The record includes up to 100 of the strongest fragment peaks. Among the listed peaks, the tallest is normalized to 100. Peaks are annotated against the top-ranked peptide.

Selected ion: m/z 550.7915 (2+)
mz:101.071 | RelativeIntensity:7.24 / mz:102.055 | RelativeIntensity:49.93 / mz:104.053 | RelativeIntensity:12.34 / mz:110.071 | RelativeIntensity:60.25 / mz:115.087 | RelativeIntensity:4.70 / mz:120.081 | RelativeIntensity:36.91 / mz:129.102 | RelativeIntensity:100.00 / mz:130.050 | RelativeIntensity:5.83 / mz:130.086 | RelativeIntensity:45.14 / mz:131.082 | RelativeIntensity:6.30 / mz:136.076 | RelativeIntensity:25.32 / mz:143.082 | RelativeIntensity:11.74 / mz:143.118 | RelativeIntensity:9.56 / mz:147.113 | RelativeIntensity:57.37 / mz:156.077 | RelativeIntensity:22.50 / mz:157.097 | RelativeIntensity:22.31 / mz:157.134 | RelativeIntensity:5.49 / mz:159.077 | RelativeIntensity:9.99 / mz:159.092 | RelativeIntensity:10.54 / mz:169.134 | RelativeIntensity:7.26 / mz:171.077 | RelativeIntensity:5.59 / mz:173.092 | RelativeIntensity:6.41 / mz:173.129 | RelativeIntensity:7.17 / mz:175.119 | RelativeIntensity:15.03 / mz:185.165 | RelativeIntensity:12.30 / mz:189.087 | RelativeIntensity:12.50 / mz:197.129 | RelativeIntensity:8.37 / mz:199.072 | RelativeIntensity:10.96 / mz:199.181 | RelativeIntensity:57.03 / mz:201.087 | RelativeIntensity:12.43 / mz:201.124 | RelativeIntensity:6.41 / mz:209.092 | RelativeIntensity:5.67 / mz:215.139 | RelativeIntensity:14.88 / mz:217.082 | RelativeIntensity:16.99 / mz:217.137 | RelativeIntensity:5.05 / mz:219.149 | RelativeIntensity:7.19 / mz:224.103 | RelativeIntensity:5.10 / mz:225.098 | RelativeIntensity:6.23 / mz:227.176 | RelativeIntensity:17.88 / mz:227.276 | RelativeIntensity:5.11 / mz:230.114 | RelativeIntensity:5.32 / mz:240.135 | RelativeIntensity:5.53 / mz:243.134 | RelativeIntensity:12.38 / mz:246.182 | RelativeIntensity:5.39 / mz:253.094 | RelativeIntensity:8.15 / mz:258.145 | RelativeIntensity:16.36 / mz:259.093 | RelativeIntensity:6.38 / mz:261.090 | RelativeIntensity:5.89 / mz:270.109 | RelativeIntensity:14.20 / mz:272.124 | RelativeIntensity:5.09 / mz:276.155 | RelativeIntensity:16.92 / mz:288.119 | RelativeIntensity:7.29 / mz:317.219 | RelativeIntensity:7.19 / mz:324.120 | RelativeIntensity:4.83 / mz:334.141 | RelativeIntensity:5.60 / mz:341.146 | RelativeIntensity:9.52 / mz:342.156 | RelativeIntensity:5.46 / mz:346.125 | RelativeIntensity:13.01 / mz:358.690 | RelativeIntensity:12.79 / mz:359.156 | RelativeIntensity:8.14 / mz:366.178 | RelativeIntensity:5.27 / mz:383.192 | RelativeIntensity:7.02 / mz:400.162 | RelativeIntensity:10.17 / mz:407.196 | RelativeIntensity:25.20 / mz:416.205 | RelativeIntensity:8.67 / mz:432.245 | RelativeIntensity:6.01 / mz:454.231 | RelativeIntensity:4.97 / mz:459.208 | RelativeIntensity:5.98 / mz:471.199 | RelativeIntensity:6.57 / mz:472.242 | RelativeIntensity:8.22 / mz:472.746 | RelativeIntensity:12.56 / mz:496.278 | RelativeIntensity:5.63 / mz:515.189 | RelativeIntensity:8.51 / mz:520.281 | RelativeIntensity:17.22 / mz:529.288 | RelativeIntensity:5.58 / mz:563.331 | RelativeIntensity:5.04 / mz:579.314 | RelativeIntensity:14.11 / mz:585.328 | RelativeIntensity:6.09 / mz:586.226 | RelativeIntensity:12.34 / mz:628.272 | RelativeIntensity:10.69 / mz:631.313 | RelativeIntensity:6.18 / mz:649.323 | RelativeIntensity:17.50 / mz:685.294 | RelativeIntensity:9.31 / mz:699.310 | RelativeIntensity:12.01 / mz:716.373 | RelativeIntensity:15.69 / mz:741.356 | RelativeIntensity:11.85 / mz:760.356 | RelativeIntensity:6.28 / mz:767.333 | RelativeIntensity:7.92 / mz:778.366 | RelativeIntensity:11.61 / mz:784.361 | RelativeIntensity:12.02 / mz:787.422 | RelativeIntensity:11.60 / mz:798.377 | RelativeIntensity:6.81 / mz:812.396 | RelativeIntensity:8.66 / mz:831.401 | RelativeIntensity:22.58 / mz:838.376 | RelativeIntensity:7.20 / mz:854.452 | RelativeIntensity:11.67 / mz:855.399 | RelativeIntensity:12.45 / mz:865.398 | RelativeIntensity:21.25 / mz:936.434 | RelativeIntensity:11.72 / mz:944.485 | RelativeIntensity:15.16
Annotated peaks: 110.07 [imm H] | 120.08 [imm F] | 129.10 [a_1] | 130.09 [y_1-NH3] | 147.11 [y_1] | 157.10 [b_1] | 246.18 [y_2] | 317.22 [y_3] | 334.14 [int. FDA] | 358.69 [y_6++] | 366.18 [int. LDH] | 400.16 [int. DHF] | 407.20 [y_7-H2O++] | 416.21 [y_7++] | 432.25 [y_4] | 471.20 [int. HFDA] | 472.75 [y_8++] | 515.19 [int. DHFD] | 579.31 [y_5] | 716.37 [y_6] | 784.36 [b_6] | 831.40 [y_7] | 855.40 [b_7] | 944.49 [y_8]
Putative IDs:
* (carb)-ILDHFDAVK | 0.90
Bond coverage: 8 of 8

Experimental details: Protease: trypsin. Fragmentation technique: HCD.